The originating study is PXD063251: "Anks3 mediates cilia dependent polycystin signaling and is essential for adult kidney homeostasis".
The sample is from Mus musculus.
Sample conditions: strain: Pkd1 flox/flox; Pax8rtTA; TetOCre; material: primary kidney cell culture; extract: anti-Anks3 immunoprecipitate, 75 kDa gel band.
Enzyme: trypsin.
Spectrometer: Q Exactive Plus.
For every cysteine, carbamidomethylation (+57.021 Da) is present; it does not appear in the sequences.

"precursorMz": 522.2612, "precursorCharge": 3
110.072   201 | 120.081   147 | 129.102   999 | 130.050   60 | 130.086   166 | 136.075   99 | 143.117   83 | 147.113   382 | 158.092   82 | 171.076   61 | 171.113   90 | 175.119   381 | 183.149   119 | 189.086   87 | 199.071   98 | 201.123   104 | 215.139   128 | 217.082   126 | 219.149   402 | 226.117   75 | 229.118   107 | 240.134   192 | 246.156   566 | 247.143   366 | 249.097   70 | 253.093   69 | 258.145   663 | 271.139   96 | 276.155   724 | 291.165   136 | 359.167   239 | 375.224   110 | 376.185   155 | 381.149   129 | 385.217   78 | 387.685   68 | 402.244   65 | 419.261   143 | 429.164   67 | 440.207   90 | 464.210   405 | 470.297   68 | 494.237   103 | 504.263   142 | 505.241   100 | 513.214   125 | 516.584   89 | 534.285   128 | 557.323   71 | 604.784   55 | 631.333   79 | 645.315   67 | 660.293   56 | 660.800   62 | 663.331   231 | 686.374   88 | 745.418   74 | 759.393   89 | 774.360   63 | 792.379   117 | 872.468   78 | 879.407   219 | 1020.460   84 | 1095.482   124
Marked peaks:
129.102: y1-H2O
130.086: y1-NH3
147.113: y1
291.165: y3
387.685: y7-H2O++
419.261: y4
440.207: y8++
470.297: b4
516.584: parent-NH3+++
534.285: y5
557.323: b5
604.784: y11++
645.315: y6-H2O
660.293: y12-H2O++
660.800: y12-NH3++
663.331: y6
686.374: b6
774.360: y7-H2O
792.379: y7
879.407: y8
1095.482: y10
Suggested sequence: KVELSESEEDKGSK
How sure: 98%
Elemental formula: C64H109N17O28 | Precursor mass error: -0.7 ppm | Backbone bonds with an ion: 10 of 13 | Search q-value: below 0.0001 | Protein: Serine/arginine repetitive matrix protein 1 (Srrm1, Q52KI8) | Location: 457-470 | Neutral mass: 1563.762 Da